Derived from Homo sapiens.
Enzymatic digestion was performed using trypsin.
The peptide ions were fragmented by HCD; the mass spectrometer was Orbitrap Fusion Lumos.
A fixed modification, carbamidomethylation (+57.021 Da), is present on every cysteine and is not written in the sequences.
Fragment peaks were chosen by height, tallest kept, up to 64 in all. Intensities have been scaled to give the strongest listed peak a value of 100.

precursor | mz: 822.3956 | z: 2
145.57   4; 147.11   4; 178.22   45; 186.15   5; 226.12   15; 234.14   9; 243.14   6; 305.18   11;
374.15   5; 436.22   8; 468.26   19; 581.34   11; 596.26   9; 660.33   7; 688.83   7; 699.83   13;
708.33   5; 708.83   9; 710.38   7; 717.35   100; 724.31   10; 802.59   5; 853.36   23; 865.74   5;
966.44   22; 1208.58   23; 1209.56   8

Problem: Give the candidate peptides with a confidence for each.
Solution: (pyro)-QVPQK(gg)LEQCMASK - 99%

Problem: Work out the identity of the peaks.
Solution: y1 147.11; int(PQ) 226.12; y2 234.14; y3 305.18; b4 436.22; int(PQK(gg)) 468.26; y5 596.26; y11-H2O²⁺ 708.33; y11-NH3²⁺ 708.83; int(PQK(gg)LE) 710.38; y11²⁺ 717.35; y6 724.31; y7 853.36; y8 966.44; b9 1208.58

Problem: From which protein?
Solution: Exocyst complex component 4 (EXOC4, Q96A65), residues 136 to 148.

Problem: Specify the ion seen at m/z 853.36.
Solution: The ion observed at m/z 853.36 is y7. It represents the last 7 residues (EQCMASK), charge 1+.

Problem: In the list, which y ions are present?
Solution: y1, y2, y3, y5, y6, y7, y8 and y11.